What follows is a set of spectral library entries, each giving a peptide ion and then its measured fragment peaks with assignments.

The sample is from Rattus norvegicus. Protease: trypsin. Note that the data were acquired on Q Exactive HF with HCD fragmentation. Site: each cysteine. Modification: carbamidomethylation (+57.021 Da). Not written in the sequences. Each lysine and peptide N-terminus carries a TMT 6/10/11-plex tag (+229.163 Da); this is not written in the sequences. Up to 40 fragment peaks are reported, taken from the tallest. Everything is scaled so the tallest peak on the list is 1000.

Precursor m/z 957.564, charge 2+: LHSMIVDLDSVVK
<pre>
106.393/217
106.448/260
106.504/128
110.072/190 "imm. H"
120.081/128
133.061/122
136.076/109
230.171/903 "cleaved tag"
248.181/154
253.130/109
315.260/222 "a1"
343.255/669 "b1"
376.276/1000 "y1"
452.319/109 "a2"
475.345/402 "y2"
480.315/506 "b2"
567.346/302 "b3"
631.405/126
661.447/825 "y4"
698.386/321 "b4"
776.473/166 "y5"
786.435/192 "y12^2"
799.489/376
811.475/377 "b5"
889.558/432 "y6"
910.542/210 "b6"
911.561/117
948.562/241 "prec-18^2"
949.064/308 "prec-18^2 M+1"
1004.584/286 "y7"
1025.567/392 "b7"
1103.649/347 "y8"
1216.742/158 "y9"
1253.682/283 "b9"
1347.789/116 "y10"
1434.805/239 "y11"
1538.844/133 "b12"
1571.875/184 "y12"
1756.994/196
1757.993/238
</pre>
Est. probability: 0.99